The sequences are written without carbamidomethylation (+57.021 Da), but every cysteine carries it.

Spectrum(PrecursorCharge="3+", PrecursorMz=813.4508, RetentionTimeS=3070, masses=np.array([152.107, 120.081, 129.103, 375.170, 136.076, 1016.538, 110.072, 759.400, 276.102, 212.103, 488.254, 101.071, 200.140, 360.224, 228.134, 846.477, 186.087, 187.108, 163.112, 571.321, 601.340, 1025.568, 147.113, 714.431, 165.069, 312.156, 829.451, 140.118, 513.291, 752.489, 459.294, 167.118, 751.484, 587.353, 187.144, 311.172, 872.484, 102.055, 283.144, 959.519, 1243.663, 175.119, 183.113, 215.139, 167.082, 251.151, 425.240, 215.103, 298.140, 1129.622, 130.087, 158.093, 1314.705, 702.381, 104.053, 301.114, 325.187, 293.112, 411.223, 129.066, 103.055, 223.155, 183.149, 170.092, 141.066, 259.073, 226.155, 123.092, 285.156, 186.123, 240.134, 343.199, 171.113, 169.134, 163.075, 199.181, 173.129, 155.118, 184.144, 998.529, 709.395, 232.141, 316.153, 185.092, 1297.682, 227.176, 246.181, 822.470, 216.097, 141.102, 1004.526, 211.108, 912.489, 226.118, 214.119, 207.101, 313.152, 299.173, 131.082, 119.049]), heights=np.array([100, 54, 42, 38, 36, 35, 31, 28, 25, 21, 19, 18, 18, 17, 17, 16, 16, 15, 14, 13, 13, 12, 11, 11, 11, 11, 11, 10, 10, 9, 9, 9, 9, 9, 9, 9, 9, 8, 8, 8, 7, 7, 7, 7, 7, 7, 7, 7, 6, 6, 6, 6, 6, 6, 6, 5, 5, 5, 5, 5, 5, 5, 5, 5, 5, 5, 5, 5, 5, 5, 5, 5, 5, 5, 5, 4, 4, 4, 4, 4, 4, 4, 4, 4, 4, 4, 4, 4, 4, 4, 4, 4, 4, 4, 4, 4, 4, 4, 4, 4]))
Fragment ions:
y1+ +K 147.113
y2+ +V 246.181
y3+ +N 360.224
y4+ +V 459.294
y5+ +Q 587.353
y6+ +D 702.381
y7+ +G 759.400
y8+ +L 872.484
y9+ +S 959.519
y10+ +G 1016.538
y11+ +L 1129.622
y12+ +N 1243.663
y13+ +A 1314.705
b2+ +M[Oxidation]Q 276.102
b3+ +V 375.170
b4+ +I 488.254
b5+ +L 601.340
b7+ +LD 829.451
b8+ +K[Crotonyl] 1025.568
b8++ 513.291
y1-H2O+ 129.103
y1-NH3+ 130.087
y3-NH3+ 343.199
y10-H2O+ 998.529
y13-NH3+ 1297.682
b2-CH4SO+ 212.103
b2-NH3+ 259.073
b3-CH4SO+ 311.172
internal VAN 285.156
internal ANL 299.173
internal GDQ 301.114
internal DK[Crotonyl]V 411.223
internal LDK[Crotonyl] 425.240
imm(Q) 101.071
imm(M) 104.053
Putative peptide: M[Oxidation]QVILLDK[Crotonyl]VANLGSLGDQVNVK 99%
Modified residues: oxidation on M1 and crotonylation on K8 | Molecular formula: C107H184N28O34S | Matched intensity: 40% | Bond coverage: 19 of 21 | Protein: Large ribosomal subunit protein bL9 (rplI, P0A7R3) | Residues: 1-22 | Organism: Escherichia coli | Observed mass: 2437.331 Da | Stretches of unproven order: M1-Q2, L6-D7

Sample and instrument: The sample material stems from Escherichia coli. The sample: material: whole-cell protein; genotype: wild type; extract: crotonyl-lysine peptide enrichment. Protease for the digest: trypsin. Run on Q Exactive, fragmented with HCD.